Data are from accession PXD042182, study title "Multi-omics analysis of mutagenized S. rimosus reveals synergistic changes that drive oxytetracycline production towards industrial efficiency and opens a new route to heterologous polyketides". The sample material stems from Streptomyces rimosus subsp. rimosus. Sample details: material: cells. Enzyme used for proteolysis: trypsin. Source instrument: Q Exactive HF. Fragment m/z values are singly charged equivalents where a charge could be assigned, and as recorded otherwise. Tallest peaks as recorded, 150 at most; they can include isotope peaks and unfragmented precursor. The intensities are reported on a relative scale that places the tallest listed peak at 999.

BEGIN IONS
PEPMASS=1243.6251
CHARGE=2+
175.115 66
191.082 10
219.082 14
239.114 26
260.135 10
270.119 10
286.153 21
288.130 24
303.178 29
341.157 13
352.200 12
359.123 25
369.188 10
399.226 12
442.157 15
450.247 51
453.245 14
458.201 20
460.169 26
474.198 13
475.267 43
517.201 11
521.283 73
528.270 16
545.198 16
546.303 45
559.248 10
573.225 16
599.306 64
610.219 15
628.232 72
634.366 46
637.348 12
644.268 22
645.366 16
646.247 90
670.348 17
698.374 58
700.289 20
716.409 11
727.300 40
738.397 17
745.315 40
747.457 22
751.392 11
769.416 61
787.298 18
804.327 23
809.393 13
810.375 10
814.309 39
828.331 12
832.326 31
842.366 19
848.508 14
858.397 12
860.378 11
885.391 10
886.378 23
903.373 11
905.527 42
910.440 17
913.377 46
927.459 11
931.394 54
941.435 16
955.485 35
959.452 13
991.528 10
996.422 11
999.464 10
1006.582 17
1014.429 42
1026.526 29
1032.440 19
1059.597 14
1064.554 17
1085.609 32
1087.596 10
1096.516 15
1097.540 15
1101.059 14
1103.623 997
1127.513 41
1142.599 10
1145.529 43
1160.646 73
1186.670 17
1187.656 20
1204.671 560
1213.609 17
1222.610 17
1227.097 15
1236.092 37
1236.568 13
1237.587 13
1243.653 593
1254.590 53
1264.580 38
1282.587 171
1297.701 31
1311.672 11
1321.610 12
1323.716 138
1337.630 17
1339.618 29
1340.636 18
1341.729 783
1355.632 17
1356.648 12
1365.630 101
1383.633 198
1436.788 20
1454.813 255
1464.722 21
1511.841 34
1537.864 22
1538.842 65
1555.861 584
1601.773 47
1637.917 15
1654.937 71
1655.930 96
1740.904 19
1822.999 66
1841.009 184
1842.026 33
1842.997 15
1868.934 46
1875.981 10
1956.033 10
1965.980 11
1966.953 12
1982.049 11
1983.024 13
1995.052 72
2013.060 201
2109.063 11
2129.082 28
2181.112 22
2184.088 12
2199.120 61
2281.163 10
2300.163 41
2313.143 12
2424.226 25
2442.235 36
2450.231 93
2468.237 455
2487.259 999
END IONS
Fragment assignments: 239.11 is int(HT), 286.15 is y2-NH3, 303.18 is y2, 352.20 is int(TLH), 359.12 is int(ADGD), 450.25 is y3, 453.25 is int(TLHT), 458.20 is int(GDWV), 474.20 is b4, 521.28 is y4, 628.23 is b6-H2O, 634.37 is y5, 646.25 is b6, 747.46 is y6, 804.33 is a7, 814.31 is b7-H2O, 832.33 is b7, 905.53 is y8, 913.38 is b8-H2O, 931.39 is b8, 1014.43 is b9-H2O, 1032.44 is b9, 1064.55 is y19 2+, 1085.61 is y10-H2O, 1103.62 is y10, 1127.51 is b10-H2O, 1145.53 is b10, 1186.67 is y11-H2O, 1204.67 is y11, 1254.59 is a11, 1264.58 is b11-H2O, 1282.59 is b11, 1323.72 is y12-H2O, 1341.73 is y12, 1355.63 is a12, 1365.63 is b12-H2O, 1383.63 is b12, 1454.81 is y13, 1537.86 is y14-H2O, 1538.84 is y14-NH3, 1555.86 is y14, 1637.92 is y15-NH3, 1654.94 is y15, 1655.93 is y15 M+1, 1823.00 is y16-H2O, 1841.01 is y16, 1842.03 is y16 M+1, 1956.03 is y17, 1965.98 is b18, 1995.05 is y18-H2O, 2013.06 is y18, 2181.11 is y20-H2O, 2184.09 is b20, 2199.12 is y20, 2300.16 is y21
Candidate peptides:
1) WTADGDWVTLHTPTGTLLAFQR [confident, 99%]
Monoisotopic mass: 2485.2390 Da | Error: -1.4 ppm | Explained intensity: 59% | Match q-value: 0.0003 | Protein's organism: Streptomyces rimosus | Neutral mass: 2485.236 Da | Residues the ladder does not order: P13-T14, G15-T16, Q21-R22